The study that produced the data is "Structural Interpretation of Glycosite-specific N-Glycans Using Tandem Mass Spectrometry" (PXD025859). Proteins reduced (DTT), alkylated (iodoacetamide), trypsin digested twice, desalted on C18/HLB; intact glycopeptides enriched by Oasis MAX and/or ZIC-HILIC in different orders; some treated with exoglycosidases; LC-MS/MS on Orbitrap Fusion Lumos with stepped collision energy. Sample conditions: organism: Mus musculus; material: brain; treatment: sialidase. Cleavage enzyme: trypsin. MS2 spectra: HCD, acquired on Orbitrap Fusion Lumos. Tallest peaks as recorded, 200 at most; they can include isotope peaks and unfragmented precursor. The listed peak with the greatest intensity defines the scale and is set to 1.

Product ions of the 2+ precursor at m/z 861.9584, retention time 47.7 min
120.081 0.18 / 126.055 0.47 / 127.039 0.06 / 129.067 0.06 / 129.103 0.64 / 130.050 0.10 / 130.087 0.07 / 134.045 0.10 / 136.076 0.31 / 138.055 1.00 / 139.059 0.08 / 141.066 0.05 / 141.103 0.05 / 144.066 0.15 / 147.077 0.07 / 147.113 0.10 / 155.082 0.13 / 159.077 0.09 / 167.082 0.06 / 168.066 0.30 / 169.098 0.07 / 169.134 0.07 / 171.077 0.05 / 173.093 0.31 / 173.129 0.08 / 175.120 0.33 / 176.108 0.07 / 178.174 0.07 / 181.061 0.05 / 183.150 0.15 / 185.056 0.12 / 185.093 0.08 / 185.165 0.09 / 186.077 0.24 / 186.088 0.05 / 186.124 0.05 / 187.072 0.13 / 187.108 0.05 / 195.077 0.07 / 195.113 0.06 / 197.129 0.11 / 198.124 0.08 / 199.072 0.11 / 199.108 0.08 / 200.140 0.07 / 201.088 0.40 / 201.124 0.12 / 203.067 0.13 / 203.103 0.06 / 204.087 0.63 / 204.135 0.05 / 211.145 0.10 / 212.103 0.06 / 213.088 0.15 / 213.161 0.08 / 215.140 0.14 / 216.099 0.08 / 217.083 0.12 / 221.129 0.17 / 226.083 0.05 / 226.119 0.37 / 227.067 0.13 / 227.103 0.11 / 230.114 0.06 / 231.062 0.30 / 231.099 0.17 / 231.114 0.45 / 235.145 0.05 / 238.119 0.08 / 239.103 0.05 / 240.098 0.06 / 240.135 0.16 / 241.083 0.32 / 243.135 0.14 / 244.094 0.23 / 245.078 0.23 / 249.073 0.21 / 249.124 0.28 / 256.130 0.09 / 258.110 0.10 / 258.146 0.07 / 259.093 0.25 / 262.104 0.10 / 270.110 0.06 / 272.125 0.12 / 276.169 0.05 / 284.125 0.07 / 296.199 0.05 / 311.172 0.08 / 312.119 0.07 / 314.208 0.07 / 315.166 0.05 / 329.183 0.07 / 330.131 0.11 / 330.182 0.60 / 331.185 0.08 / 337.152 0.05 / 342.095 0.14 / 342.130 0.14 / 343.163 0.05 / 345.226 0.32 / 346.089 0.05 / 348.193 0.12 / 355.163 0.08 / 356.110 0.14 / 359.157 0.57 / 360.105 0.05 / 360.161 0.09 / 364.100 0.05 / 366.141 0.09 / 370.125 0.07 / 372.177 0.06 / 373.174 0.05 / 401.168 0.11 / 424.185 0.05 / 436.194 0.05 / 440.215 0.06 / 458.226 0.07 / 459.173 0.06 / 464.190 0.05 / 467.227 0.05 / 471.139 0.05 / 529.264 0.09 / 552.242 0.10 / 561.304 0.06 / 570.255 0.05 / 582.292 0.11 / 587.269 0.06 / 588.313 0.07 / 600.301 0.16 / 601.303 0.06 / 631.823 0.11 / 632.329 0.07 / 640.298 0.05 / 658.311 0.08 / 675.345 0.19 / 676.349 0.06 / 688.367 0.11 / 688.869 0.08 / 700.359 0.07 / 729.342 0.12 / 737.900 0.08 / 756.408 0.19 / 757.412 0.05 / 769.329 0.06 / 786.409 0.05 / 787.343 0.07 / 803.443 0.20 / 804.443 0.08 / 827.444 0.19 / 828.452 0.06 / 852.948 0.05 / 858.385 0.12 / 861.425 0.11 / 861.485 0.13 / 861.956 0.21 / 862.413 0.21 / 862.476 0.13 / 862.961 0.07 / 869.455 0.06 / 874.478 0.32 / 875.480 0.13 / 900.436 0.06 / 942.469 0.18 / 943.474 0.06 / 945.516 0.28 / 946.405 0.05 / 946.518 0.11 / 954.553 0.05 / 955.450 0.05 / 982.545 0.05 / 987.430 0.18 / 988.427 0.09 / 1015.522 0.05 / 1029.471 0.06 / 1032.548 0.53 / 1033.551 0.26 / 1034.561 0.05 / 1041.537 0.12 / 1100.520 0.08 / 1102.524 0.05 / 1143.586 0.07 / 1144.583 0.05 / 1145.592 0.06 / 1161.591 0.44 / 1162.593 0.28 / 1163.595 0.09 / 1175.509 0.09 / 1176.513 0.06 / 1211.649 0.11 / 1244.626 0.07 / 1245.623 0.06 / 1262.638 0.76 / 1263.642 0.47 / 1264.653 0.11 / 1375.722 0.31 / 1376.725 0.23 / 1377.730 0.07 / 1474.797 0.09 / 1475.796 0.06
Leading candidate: FTVLTESAAKNTDAVR
Certainty: confident, 99%
Alternative assignments: none close
Chemical formula: C74H123N21O26
Theoretical neutral mass: 1721.8948 Da
Intensity explained: 36%
Order not shown by the fragments: F1-T2, T12-D13, A14-V15
Peak identities: 120.081 = imm. F | 175.120 = y1 | 212.103 = internal SAA-H2O | 221.129 = a2 | 230.114 = internal SAA | 231.114 = b2-H2O | 249.124 = b2 | 296.199 = internal TVL-H2O | 314.208 = internal TVL | 330.182 = b3-H2O | 331.185 = b3-H2O M+1 | 345.226 = y3 | 348.193 = b3 | 359.157 = internal ESAA | 360.161 = internal ESAA M+1 | 561.304 = y5 | 631.823 = y12++ | 632.329 = y12++ M+1 | 675.345 = y6 | 676.349 = y6 M+1 | 688.367 = y13++ | 688.869 = y13++ M+1 | 737.900 = y14++ | 786.409 = y7-NH3 | 803.443 = y7 | 804.443 = y7 M+1 | 852.948 = prec-H2O++ | 861.956 = prec++ | 874.478 = y8 | 875.480 = y8 M+1 | 945.516 = y9 | 946.518 = y9 M+1 | 1015.522 = y10-NH3 | 1032.548 = y10 | 1033.551 = y10 M+1 | 1034.561 = y10 M+2 | 1143.586 = y11-H2O | 1144.583 = y11-H2O M+1 | 1145.592 = b11-NH3 | 1161.591 = y11 | 1162.593 = y11 M+1 | 1163.595 = y11 M+2 | 1244.626 = y12-H2O | 1245.623 = y12-H2O M+1 | 1262.638 = y12 | 1263.642 = y12 M+1 | 1264.653 = y12 M+2 | 1375.722 = y13 | 1376.725 = y13 M+1 | 1377.730 = y13 M+2 | 1474.797 = y14 | 1475.796 = y14 M+1